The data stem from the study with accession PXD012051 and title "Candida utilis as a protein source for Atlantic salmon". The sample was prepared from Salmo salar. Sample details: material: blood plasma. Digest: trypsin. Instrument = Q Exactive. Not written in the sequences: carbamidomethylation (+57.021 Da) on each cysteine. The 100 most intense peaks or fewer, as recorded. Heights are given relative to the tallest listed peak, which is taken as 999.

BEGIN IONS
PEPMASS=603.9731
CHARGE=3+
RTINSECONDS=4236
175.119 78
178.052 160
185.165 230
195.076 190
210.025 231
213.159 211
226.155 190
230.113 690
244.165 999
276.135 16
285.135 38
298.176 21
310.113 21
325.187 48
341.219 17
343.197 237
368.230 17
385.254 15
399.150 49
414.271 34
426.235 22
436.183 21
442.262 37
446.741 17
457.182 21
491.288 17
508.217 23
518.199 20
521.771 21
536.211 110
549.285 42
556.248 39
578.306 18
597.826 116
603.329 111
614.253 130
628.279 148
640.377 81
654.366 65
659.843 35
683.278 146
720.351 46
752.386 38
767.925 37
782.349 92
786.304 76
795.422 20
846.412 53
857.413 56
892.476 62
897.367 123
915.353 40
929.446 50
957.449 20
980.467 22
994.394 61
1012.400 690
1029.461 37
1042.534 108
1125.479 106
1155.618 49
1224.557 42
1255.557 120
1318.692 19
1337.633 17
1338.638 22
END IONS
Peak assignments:
244.17 → y2
720.35 → y6
857.41 → y7
1029.46 → y9
1255.56 → y11
628.28 → y11++
230.11 → b2
343.20 → b3
442.26 → b4
226.16 → y2-H2O
846.41 → y15-NH3++
325.19 → b3-H2O
659.84 → b12-H2O++
414.27 → a4
310.11 → internal GDH
341.22 → internal QLV
399.15 → internal PEGD
457.18 → internal GDHF
536.21 → internal PEGDH
683.28 → internal PEGDHF
Leading candidate: TQLVIPEGDHFVDDPK
Estimated confidence: near certain
Elemental formula: C81H124N20O27; Calculated monoisotopic mass: 1808.8945 Da; Error: +1.7 ppm; Intensity explained: 46%; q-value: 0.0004; Termini: one end was not made by the enzyme